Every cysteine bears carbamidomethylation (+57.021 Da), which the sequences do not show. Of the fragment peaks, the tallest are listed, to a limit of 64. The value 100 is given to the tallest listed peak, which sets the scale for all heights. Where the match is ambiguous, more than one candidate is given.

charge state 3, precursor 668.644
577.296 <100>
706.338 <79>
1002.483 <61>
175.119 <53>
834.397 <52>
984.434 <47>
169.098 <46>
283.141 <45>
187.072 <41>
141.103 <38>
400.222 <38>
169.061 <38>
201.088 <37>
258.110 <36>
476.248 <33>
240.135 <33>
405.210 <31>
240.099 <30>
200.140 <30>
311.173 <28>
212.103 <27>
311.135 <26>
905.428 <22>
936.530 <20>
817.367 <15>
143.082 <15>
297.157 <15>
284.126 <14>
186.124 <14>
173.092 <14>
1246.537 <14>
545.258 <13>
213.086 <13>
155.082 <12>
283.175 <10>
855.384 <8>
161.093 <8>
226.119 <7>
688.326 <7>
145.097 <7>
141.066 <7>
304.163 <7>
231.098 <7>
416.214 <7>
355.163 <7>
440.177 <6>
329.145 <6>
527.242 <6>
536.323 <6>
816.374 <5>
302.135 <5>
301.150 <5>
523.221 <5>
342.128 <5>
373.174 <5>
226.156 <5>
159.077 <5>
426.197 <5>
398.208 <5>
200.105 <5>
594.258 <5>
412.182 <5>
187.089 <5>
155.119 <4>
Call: EGAAETAKDEPAQETATER (99%)
Formula: C80H130N24O36; Explained intensity: 76%; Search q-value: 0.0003; Protein match: Uncharacterized protein (SMACR_03978, A0A8S9A0S3); Position in protein: 743-761; Organism: Sordaria macrospora; Measured neutral mass: 2002.910 Da
Ion assignments:
* 577.30 = y5
* 706.34 = y6
* 1002.48 = y9
* 175.12 = y1
* 834.40 = y7
* 984.43 = b10-H2O
* 169.10 = internal PA
* 187.07 = b2
* 141.10 = internal PA-CO
* 169.06 = b2-H2O
* 201.09 = internal AE
* 258.11 = b3
* 476.25 = y4
* 405.21 = y3
* 240.10 = b3-H2O
* 200.14 = internal AK
* 311.14 = b4-H2O
* 905.43 = y8
* 817.37 = y7-NH3
* 143.08 = internal AA
* 297.16 = internal PAQ
* 284.13 = internal AET-H2O
* 173.09 = internal TA
* 213.09 = internal ET-H2O
* 155.08 = internal TA-H2O
* 855.38 = b9-H2O
* 688.33 = y6-H2O
* 145.10 = internal TA-CO
* 304.16 = y2
* 231.10 = internal ET
* 416.21 = internal TAKD
* 355.16 = internal KDE-H2O
* 440.18 = b5-H2O
* 329.15 = b4
* 302.14 = internal AET
* 301.15 = a4
* 342.13 = internal DEP
* 373.17 = internal KDE
* 159.08 = a2
* 426.20 = internal EPAQ
* 200.11 = internal AQ

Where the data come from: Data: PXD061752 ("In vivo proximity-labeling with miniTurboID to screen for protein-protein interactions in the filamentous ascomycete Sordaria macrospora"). Organism: Sordaria macrospora. The sample: material: mycelium, biotin affinity-enriched proteins; medium: Biomalt maize medium. Proteins were subjected to digestion with trypsin. The data come from Q Exactive HF. Note that fragments of known charge are reported as if singly charged.